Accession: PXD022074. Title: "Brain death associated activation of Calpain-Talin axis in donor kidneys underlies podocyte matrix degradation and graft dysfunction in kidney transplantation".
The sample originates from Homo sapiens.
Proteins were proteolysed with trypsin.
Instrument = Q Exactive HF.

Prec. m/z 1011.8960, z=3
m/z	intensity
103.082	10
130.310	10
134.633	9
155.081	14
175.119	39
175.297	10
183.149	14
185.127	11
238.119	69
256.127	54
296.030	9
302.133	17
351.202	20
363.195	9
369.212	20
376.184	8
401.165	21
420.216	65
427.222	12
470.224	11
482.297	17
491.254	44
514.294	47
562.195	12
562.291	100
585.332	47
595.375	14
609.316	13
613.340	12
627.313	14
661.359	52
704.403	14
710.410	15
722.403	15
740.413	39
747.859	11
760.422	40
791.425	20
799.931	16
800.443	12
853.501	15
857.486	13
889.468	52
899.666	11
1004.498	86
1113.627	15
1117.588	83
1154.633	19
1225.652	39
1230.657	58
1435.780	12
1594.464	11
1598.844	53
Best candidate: LPDLTTVISVDAPLPGTLLLDEVVAAGSTR (99%)
Molecular formula: C135H229N33O45
Calculated mass: 3032.6645 Da
Mass error: +0.5 ppm
Share of listed intensity explained: 74%
Cleavages seen: 16 of 29
Peak labels: 175.119 -> y1 | 363.195 -> y3 | 420.216 -> y4 | 491.254 -> y5 | 562.291 -> y6 | 661.359 -> y7 | 760.422 -> y8 | 889.468 -> y9 | 1004.498 -> y10 | 1117.588 -> y11 | 1230.657 -> y12 | 1598.844 -> y16 | 799.931 -> y16++ | 740.413 -> b7 | 853.501 -> b8 | 1154.633 -> b11 | 1225.652 -> b12 | 1435.780 -> b14 | 791.425 -> y16-NH3++ | 722.403 -> b7-H2O | 183.149 -> a2 | 155.081 -> internal-PG | 238.119 -> internal-PGT-H2O | 256.127 -> internal-PGT | 302.133 -> internal-SVD | 369.212 -> internal-LPGT | 482.297 -> internal-PGTLL | 595.375 -> internal-PGTLLL